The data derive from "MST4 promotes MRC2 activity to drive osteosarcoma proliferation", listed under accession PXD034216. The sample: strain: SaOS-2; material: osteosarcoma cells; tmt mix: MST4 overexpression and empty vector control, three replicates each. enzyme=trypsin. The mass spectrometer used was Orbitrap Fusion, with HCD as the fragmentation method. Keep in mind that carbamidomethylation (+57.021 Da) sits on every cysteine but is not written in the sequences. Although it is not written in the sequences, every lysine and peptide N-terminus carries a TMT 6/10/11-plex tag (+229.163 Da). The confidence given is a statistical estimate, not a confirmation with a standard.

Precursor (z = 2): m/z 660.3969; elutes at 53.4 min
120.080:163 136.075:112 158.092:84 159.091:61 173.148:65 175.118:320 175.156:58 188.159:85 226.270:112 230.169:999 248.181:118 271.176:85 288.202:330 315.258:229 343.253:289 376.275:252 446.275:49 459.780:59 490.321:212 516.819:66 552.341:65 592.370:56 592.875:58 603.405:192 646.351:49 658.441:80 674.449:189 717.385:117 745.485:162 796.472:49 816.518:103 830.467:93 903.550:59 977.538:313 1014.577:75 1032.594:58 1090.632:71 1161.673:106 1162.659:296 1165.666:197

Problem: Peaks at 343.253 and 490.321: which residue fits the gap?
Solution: Difference 147.068, in line with phenylalanine (F) (residue mass 147.068).

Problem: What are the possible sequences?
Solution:
1) IFIAAASEIR - 99%

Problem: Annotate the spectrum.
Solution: immonium F (120.08), y1-NH3 (158.09), y1 (175.12), tag ion (230.17), y2-NH3 (271.18), y2 (288.20), a1 (315.26), b1 (343.25), b2 (490.32), b3 (603.41), y6 (646.35), b4 (674.45), y7 (717.39), b5 (745.49), b6 (816.52), y8 (830.47), b7 (903.55), y9 (977.54), b8-H2O (1014.58), b8 (1032.59)